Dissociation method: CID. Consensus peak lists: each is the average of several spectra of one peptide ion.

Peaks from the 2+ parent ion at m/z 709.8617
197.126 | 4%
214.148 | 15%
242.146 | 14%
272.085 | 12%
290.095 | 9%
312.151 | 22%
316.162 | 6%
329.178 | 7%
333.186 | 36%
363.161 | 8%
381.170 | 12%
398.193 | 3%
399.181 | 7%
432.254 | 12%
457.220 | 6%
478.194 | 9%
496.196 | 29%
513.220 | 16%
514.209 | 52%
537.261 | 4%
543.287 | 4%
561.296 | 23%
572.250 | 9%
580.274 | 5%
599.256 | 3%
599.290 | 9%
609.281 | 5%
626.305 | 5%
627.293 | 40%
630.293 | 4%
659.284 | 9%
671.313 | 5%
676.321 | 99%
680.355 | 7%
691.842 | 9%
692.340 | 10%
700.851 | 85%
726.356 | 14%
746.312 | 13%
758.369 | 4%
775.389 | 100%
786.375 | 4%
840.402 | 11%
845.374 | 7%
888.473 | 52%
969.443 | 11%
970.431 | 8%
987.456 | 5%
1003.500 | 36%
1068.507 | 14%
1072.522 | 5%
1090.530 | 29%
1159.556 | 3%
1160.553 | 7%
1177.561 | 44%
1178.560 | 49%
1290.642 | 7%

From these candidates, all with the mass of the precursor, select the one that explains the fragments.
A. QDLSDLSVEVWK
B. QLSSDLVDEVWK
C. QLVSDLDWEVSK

B
Matching the b and y ions to the spectrum gives 5 for A, 13 for B and 4 for C.

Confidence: firm
Peak assignments: {"333.186": "y2", "432.254": "y3", "561.296": "y4", "676.321": "y5", "775.389": "y6", "888.473": "y7", "1003.500": "y8", "1090.530": "y9", "1177.561": "y10", "1290.642": "y11", "242.146": "b2", "329.178": "b3", "987.456": "b9", "316.162": "y2-NH3", "543.287": "y4-H2O", "758.369": "y6-NH3", "1072.522": "y9-H2O", "1159.556": "y10-H2O", "580.274": "y10-H2O++", "312.151": "b3-NH3", "399.181": "b4-NH3", "513.220": "b5-H2O", "514.209": "b5-NH3", "626.305": "b6-H2O", "627.293": "b6-NH3", "726.356": "b7-NH3", "840.402": "b8-H2O", "969.443": "b9-H2O", "970.431": "b9-NH3", "1068.507": "b10-H2O", "700.851": "prec-H2O++", "272.085": "int SSD-H2O", "290.095": "int SSD", "457.220": "int LVDE", "1178.560": "y10 iso1"}